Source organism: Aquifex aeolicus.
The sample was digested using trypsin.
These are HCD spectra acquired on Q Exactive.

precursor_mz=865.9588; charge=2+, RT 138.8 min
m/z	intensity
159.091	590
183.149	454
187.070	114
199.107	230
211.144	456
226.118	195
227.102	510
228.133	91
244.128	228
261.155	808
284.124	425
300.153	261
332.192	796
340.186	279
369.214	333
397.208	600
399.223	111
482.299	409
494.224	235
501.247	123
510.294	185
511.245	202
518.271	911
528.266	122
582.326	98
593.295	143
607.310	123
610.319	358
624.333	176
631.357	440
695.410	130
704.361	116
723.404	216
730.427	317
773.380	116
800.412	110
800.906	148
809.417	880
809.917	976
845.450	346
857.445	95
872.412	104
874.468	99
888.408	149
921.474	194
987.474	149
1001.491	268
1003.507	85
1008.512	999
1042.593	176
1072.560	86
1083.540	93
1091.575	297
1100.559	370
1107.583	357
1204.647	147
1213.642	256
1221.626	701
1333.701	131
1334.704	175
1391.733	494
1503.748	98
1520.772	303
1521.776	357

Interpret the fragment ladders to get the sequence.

Given a precursor m/z of 865.9588 and a charge of 2+, the neutral mass equals 1729.903 Da.

y ions read from the C-terminal end; the starting point is water plus a proton (19.018):
y2 261.155: +242.137 = possibly E + L/I, or K + N
y3 332.192: +71.037 = A
y4 518.271: +186.079 = W
y5 631.357: +113.086 = L/I
y6 730.427: +99.070 = V
y7 845.450: +115.023 = D
y8 1008.512: +163.062 = Y
y9 1107.583: +99.071 = V
y10 1221.626: +114.043 = N
y11 1334.704: +113.078 = L/I
y12 1391.733: +57.029 = G
y13 1520.772: +129.039 = E
Last y -> MH+ (whole peptide): 210.14 = possibly L/I + P

b series read N-terminus first; origin at a proton (1.007):
b2 211.144: +210.137 = possibly L/I + P
b3 340.186: +129.042 = E
b4 397.208: +57.022 = G
b5 510.294: +113.086 = L/I
b6 624.333: +114.039 = N
b7 723.404: +99.071 = V
b9 1001.491: +278.087 = possibly D + Y, or M + M(+15.99)
b10 1100.559: +99.068 = V
b11 1213.642: +113.083 = L/I

Reading, N- to C-terminus: [210.137 Da]EGLNVYDVLWA[242.137 Da] (unresolved stretches are given as masses). Read L as L or I.

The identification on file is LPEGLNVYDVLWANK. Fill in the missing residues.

210.137 = LP (calculated 210.137)
242.137 = NK (calculated 242.138)
Whole peptide: calculated 1729.904 Da, measured 1729.903.

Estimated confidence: 99%
Peak assignments: 159.091 (W immonium) | 183.149 (a2) | 187.070 (int(EG)) | 199.107 (int(PE-CO)) | 211.144 (b2) | 227.102 (int(PE)) | 228.133 (int(LN)) | 244.128 (y2-NH3) | 261.155 (y2) | 284.124 (int(PEG)) | 300.153 (int(EGL)) | 332.192 (y3) | 340.186 (b3) | 369.214 (a4) | 397.208 (b4) | 482.299 (a5) | 501.247 (y4-NH3) | 510.294 (b5) | 518.271 (y4) | 607.310 (b6-NH3) | 610.319 (int(PEGLNV)) | 624.333 (b6) | 631.357 (y5) | 695.410 (a7) | 723.404 (b7) | 730.427 (y6) | 800.412 (y14-H2O^2+) | 800.906 (y14-NH3^2+) | 809.417 (y14^2+) | 809.917 (y14^2+ M+1) | 845.450 (y7) | 857.445 (p-NH3^2+) | 1001.491 (b9) | 1008.512 (y8) | 1072.560 (a10) | 1083.540 (b10-NH3) | 1100.559 (b10) | 1107.583 (y9) | 1213.642 (b11) | 1221.626 (y10) | 1334.704 (y11) | 1391.733 (y12) | 1503.748 (y13-NH3) | 1520.772 (y13) | 1521.776 (y13 M+1)